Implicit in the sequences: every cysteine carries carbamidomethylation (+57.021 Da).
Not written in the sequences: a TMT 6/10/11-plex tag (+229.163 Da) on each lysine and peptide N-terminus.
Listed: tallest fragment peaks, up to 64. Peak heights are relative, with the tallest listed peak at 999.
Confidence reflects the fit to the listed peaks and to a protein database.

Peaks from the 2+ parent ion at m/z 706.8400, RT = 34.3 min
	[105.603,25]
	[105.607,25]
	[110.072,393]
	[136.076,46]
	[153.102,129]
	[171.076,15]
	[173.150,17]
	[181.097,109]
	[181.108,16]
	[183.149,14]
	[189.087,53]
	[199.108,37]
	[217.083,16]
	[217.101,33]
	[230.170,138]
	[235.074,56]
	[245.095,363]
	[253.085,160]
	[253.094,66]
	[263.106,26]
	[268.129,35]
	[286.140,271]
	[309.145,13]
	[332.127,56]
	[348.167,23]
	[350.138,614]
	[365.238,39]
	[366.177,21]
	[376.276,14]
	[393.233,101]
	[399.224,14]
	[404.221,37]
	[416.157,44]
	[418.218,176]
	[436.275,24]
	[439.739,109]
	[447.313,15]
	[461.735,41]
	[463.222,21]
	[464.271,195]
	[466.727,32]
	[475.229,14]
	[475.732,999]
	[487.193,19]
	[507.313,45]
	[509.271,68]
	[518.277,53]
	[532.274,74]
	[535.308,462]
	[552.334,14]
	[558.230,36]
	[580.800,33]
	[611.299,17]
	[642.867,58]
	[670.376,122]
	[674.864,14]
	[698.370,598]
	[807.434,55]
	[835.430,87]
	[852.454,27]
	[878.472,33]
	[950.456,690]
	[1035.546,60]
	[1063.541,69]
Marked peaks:
| m/z | ion |
|---|---|
| 253.085 | y2 |
| 350.138 | y3 |
| 463.222 | y4 |
| 393.233 | b1 |
| 464.271 | b2 |
| 535.308 | b3 |
| 698.370 | b4 |
| 835.430 | b5 |
| 418.218 | b5 2+ |
| 950.456 | b6 |
| 475.732 | b6 2+ |
| 1063.541 | b7 |
| 532.274 | b7 2+ |
| 580.800 | b8 2+ |
| 189.087 | y2-CH4SO |
| 235.074 | y2-H2O |
| 286.140 | y3-CH4SO |
| 332.127 | y3-H2O |
| 399.224 | y4-CH4SO |
| 466.727 | b6-H2O 2+ |
| 365.238 | a1 |
| 436.275 | a2 |
| 507.313 | a3 |
| 670.376 | a4 |
| 807.434 | a5 |
| 1035.546 | a7 |
| 217.101 | internal-PM[Oxidation]-CO |
| 245.095 | internal-PM[Oxidation] |
| 253.094 | internal-HD |
| 366.177 | internal-HDL |
| 416.157 | internal-YHD |
| 487.193 | internal-AYHD |
| 110.072 | imm(H) |
| 136.076 | imm(Y) |
| 230.170 | tag ion |
Ranking: {"YAAYHDLPM[Oxidation]S": "99%"}
Chemical formula: C61[13C]4H94N13[15N]O19S; Error: +0.7 ppm; Intensity explained: 86%; Backbone bonds with an ion: 8 of 9; Measured neutral mass: 1411.665 Da; Residues whose order the peaks leave open: M9-S10

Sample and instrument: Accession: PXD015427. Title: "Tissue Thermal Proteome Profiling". Organism(s): Rattus norvegicus. Proteolysis: trypsin. Instrument: Q Exactive, HCD.